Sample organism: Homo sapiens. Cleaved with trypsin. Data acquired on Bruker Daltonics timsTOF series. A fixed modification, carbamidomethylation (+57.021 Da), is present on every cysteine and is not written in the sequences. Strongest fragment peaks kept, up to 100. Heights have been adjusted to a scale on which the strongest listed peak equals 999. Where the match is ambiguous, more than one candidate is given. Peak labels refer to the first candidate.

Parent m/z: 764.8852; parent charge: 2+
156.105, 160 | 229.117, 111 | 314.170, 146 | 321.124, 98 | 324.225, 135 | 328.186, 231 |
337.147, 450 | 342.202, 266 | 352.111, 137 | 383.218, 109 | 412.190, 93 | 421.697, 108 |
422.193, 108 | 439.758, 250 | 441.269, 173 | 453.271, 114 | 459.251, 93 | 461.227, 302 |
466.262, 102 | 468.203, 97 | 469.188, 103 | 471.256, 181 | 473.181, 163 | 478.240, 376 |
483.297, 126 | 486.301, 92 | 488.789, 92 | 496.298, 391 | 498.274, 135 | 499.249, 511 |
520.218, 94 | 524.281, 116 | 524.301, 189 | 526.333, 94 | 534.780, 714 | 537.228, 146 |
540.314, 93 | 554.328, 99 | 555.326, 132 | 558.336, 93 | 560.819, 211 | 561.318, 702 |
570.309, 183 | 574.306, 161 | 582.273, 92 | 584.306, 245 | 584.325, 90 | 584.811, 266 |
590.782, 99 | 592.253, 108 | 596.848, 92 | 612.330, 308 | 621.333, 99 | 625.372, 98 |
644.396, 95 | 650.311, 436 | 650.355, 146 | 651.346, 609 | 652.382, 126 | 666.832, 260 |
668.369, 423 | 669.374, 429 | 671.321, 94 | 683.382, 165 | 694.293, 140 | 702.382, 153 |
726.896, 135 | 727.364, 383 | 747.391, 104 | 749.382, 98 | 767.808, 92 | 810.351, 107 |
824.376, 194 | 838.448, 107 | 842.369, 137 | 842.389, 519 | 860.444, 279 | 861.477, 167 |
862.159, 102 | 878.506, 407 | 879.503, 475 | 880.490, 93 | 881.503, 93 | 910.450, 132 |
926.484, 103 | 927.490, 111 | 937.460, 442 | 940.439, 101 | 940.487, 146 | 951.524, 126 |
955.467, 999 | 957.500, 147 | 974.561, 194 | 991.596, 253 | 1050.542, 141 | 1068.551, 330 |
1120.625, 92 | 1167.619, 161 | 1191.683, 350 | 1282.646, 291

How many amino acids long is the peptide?
Number of residues: 13.

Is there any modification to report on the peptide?
No, nothing to report.

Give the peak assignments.
y5 574.306 | b4 499.249 | b5 +L 612.330 | b6 +D 727.364 | b7 +D 842.389 | b8 +L 955.467 | b9 +L 1068.551 | b10 +V 1167.619 | b11 +D 1282.646 | y2-H2O 229.117 | y6-H2O 669.374 | b7-H2O 824.376 | b8-H2O 937.460 | b9-H2O 1050.542 | a4 471.256 | internal LVD 328.186 | internal DLL 342.202 | internal DLLV 441.269

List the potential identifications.
LQQELDDLLVDLD (very strong, 99%)

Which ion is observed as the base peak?
The ion at m/z 955.467 is b8, corresponding to the first 8 residues (LQQELDDL), charge 1+.